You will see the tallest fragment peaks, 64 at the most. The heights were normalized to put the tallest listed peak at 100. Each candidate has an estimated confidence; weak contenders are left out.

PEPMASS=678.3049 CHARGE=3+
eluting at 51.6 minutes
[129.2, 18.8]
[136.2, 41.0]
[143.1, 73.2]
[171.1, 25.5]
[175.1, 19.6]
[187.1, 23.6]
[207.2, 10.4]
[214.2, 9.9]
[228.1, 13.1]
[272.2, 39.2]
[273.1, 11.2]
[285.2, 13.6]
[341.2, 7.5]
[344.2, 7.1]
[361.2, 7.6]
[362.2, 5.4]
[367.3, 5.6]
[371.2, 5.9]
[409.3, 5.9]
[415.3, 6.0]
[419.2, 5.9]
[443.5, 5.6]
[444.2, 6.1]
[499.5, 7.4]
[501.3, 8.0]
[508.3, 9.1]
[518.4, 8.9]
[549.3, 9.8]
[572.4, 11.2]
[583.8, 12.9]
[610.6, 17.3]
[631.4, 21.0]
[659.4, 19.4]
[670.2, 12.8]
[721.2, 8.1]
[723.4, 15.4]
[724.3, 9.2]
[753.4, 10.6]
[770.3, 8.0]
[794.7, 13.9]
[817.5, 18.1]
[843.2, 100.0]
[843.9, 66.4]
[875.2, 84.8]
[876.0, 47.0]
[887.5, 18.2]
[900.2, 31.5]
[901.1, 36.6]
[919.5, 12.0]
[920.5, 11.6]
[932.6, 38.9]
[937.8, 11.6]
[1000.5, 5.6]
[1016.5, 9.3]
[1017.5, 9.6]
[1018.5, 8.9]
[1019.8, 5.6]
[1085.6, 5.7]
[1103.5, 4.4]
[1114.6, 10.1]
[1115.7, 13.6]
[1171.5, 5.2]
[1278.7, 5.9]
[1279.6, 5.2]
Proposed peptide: GLNPFERDSMYSQM[+15.9949]WR 99%
Modified residues: oxidation on M14
Calculated mass: 2031.8931 Da
Bond coverage: 9 of 15
Source protein: Glutamate receptor ionotropic, delta-2 (Grid2, Q61625)
Protein's organism: Mus musculus
Observed mass: 2031.893 Da
Assigned peaks:
875.2  y13++
143.1  a2
136.2  immonium Y
171.1  b2
175.1  y1
659.4  y15+++
817.5  y12-H2O++
610.6  y9++
723.4  y5
285.2  b3
583.8  y13+++
1017.5  y7
1016.5  b9
724.3  y5 isotope
508.3  y3
501.3  a5
361.2  y2
344.2  y2-NH3
1000.5  y7-NH3

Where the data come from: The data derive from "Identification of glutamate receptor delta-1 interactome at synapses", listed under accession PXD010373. Taxonomy: Mus musculus. The study maps proteins that bind the glutamate receptor delta-1 (GluD1) at developing synapses, to explain how it organises inhibitory synapses. GluD1 was immunoprecipitated from synaptic membrane fractions of postnatal day 15 mouse brains in three independent replicates, each compared with a control pull-down using total rabbit IgG. Recorded for this sample: strain: Swiss; material: brain synaptic membrane fraction; time: postnatal day 15; extract: immunoprecipitation, on-bead tryptic digest. The protease used was trypsin. The instrument in this experiment was Orbitrap Fusion Lumos; ions were fragmented by HCD. Fragment masses are of low resolution, good to about 0.5 m/z.